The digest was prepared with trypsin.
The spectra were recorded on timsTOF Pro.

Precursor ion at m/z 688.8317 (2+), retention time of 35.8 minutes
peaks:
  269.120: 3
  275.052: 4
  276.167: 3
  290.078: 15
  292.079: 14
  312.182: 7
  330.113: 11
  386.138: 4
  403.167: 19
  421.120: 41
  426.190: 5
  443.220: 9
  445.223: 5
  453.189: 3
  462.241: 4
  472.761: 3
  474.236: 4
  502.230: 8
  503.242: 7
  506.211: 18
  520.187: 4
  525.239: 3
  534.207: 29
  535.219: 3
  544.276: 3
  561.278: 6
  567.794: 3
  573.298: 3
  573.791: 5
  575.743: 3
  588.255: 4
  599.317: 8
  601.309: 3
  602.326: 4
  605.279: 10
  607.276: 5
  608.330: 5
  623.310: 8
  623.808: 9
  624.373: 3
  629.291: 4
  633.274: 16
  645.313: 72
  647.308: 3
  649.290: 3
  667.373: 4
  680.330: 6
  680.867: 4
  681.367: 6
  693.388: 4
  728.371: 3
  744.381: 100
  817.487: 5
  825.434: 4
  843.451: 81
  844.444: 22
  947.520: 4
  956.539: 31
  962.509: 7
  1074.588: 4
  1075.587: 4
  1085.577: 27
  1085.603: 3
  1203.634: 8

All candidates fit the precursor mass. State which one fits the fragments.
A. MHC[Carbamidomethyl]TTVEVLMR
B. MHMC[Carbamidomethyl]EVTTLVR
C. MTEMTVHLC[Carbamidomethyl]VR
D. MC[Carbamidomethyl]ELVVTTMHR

D, which is MC[Carbamidomethyl]ELVVTTMHR. In terms of matched b and y ions, the counts are 1 for A, 2 for B, 1 for C and 13 for D.

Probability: 99%
Matched peaks:
744.381 y6
843.451 y7
645.313 y5
421.120 b3
956.539 y8
534.207 b4
1085.577 y9
403.167 int C[Carbamidomethyl]EL
506.211 a4
633.274 b5
292.079 b2
605.279 a5
623.808 y10 2+ isotope
443.220 y3
623.310 y10 2+
312.182 y2
426.190 y3-NH3
825.434 y7-H2O
544.276 y4